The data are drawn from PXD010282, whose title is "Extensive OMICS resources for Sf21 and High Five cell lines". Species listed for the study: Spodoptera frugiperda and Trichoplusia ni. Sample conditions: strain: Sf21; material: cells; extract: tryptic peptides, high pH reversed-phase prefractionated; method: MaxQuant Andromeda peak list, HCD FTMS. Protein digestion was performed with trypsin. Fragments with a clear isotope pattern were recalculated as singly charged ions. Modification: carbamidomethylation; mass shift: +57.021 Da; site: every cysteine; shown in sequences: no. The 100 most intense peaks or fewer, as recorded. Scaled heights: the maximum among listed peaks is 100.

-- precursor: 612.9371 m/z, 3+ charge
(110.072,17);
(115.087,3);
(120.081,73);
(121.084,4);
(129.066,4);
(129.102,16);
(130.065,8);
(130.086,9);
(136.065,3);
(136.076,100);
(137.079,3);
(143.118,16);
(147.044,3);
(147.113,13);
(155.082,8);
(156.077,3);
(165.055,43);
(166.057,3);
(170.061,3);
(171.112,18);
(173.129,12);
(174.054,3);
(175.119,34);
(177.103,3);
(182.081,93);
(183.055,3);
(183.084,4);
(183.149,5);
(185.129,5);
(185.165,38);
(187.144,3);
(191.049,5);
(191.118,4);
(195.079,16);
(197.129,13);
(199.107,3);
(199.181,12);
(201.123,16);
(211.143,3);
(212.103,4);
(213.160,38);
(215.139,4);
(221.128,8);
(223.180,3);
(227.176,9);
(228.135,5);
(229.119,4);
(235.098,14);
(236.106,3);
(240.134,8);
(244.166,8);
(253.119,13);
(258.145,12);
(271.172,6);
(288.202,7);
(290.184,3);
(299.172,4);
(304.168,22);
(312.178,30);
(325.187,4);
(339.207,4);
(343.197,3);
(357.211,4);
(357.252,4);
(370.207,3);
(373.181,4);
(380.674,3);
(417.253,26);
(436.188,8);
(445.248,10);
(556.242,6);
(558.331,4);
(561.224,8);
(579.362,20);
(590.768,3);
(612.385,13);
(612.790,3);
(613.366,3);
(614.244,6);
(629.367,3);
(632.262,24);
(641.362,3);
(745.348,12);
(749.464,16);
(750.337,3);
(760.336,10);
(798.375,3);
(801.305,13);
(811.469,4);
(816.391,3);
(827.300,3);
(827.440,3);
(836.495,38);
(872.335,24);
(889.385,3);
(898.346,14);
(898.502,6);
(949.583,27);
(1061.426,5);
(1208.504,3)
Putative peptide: GQIADM(+15.99)ALCCADKDPR
Conf.: very low, 35%
Peak annotations: 175.119 y1+, 258.145 y4++, 299.172 b3+, 370.207 b4+, 632.262 b6+, 816.391 b8+, 798.375 b8-H2O+, 271.172 a3+